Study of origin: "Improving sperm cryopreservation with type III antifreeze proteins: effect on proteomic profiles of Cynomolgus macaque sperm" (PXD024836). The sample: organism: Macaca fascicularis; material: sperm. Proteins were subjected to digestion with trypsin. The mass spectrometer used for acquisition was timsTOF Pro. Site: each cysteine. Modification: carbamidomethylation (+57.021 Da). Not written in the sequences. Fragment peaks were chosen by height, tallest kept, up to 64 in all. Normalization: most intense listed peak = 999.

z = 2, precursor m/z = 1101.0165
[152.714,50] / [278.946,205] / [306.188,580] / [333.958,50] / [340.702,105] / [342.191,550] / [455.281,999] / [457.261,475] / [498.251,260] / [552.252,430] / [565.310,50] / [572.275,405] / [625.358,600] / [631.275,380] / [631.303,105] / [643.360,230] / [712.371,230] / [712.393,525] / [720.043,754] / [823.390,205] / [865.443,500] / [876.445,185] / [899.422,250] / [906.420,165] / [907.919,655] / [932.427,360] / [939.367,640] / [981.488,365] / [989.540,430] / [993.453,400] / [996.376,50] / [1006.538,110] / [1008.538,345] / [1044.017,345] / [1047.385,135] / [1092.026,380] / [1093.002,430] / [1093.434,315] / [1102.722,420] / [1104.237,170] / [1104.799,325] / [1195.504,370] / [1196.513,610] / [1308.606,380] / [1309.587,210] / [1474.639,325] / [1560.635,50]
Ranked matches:
1. DLLLTSSYLSDSSFTGEHTK [90%]
PTMs: none; Molecular formula: C96H149N23O36; Calculated mass: 2200.0536 Da; Error: -15.9 ppm; Explained intensity: 24%; Neutral mass: 2200.018 Da; Order not fixed by the main ion series: D1-L4, T5-S6, S7-Y8, S10-D11, S13-K20
Fragment annotation: 455.28 b4, 625.36 b6-H2O, 643.36 b6, 712.37 b7-H2O, 906.42 y8, 993.45 y9, 1006.54 b9, 1092.03 precursor-H2O^2+, 1195.50 y11, 1308.61 y12